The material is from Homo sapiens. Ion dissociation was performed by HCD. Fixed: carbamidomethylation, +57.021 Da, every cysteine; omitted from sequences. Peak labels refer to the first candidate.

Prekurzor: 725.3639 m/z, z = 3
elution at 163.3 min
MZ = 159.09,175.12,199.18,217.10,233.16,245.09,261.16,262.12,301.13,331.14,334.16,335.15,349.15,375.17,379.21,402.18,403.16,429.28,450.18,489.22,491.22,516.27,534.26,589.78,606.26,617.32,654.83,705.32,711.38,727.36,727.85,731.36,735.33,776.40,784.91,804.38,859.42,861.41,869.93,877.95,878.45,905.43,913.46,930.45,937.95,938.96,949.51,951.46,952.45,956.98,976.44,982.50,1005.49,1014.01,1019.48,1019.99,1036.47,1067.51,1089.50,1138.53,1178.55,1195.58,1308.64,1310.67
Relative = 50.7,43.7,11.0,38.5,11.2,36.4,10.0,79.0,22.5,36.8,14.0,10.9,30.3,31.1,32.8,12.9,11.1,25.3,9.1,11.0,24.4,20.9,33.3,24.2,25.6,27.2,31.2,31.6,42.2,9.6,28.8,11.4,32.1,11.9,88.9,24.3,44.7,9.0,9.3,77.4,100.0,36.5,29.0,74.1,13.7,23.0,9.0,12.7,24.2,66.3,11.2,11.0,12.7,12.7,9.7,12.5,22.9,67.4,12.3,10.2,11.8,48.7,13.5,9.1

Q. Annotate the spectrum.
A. 159.09 -> imm W, 175.12 -> y1, 233.16 -> FL-CO internal, 245.09 -> b2-NH3, 261.16 -> FL internal, 262.12 -> b2, 331.14 -> b3-H2O, 334.16 -> WF internal, 349.15 -> b3, 379.21 -> y3, 402.18 -> b4-H2O, 403.16 -> b4-NH3, 516.27 -> y4, 534.26 -> y9 2+, 589.78 -> y10-NH3 2+, 617.32 -> y5, 654.83 -> y11 2+, 711.38 -> y12 2+, 731.36 -> y6, 735.33 -> b6-H2O, 776.40 -> y13-NH3 2+, 784.91 -> y13 2+, 859.42 -> y7, 877.95 -> y14 2+, 878.45 -> y14 2+ iso1, 913.46 -> y15 2+, 930.45 -> y8, 956.98 -> y16 2+, 1005.49 -> y17-NH3 2+, 1014.01 -> y17 2+, 1067.51 -> y9, 1178.55 -> y10-NH3, 1195.58 -> y10, 1308.64 -> y11

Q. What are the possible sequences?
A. FNSAWFLLQHAQNTHGFR, confident, 99%

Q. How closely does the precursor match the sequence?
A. A theoretical m/z of 725.3608 puts the error at +4.3 ppm.

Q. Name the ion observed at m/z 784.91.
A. m/z 784.91 represents y13 2+, namely the last 13 residues (FLLQHAQNTHGFR), charge 2+.

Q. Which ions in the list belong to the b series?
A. b2 and b3.